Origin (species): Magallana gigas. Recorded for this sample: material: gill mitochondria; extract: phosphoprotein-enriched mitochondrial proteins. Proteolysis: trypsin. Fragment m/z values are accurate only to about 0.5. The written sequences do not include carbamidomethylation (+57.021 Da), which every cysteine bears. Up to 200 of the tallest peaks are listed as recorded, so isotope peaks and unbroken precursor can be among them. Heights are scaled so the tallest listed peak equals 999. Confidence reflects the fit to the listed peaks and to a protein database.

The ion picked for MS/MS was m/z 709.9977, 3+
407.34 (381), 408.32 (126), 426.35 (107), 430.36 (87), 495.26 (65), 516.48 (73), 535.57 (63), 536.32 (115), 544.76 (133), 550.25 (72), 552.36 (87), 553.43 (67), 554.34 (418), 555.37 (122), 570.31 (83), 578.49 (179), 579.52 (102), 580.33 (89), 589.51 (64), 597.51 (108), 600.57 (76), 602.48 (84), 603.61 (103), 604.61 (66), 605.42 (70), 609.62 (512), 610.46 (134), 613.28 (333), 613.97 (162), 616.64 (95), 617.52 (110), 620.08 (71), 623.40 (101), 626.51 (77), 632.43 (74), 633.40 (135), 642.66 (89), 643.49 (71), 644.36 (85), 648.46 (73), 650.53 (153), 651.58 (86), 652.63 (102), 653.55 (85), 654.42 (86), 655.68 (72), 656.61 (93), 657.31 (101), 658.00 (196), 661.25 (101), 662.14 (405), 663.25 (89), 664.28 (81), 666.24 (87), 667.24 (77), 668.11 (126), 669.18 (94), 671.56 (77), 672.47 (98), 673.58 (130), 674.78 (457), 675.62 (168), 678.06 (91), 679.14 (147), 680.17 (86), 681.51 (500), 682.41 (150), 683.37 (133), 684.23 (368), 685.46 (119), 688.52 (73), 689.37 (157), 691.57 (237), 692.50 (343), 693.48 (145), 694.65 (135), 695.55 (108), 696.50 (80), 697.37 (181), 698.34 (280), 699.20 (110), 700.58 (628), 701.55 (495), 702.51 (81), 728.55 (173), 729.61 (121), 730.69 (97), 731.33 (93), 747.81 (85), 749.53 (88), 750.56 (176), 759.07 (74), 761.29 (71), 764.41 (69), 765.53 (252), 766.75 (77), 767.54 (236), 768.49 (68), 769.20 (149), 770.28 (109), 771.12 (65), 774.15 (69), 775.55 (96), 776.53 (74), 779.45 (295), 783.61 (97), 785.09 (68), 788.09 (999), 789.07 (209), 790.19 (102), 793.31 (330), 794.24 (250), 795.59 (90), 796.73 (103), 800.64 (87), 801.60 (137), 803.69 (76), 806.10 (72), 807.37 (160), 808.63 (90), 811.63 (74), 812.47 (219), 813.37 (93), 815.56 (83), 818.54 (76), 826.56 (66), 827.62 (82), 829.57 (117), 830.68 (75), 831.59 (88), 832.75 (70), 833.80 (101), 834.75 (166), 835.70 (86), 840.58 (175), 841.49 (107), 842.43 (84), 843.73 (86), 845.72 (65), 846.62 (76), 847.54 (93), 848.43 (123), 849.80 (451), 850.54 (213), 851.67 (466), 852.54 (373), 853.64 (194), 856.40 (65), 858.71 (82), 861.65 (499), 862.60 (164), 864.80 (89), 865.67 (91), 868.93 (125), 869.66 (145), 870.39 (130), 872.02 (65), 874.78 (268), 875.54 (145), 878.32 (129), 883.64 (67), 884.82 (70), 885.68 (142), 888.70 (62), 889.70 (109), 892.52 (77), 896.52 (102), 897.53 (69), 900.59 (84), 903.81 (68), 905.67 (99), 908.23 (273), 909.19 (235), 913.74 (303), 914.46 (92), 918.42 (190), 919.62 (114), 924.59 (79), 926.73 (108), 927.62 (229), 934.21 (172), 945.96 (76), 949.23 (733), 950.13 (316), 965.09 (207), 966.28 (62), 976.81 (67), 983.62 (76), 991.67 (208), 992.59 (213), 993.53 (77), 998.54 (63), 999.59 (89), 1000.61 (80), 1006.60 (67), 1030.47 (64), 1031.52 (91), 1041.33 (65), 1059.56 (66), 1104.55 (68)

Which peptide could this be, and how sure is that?
GSPALQNVEENCQFFPYK (firm, 99%)

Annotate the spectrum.
407.34 = y(3), 426.35 = b(5), 554.34 = y(4) or b(6), 681.51 = y(10)^2+, 767.54 = b(8), 768.49 = b(8) isotope, 788.09 = y(12)^2+ or b(14)^2+, 829.57 = y(6), 830.68 = y(6) isotope, 861.65 = b(15)^2+, 896.52 = b(9), 897.53 = b(9) isotope, 991.67 = b(17)^2+

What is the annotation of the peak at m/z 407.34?
m/z 407.34 is identified as y(3), representing the last 3 residues (PYK), charge 1+.

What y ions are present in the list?
y3, y6 and y10.

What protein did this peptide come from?
Cupin-like domain-containing protein (CGI_10011901, K1PAU1), residues 215 to 232; number of other genes with the same peptide: 2.

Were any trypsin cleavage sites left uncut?
None.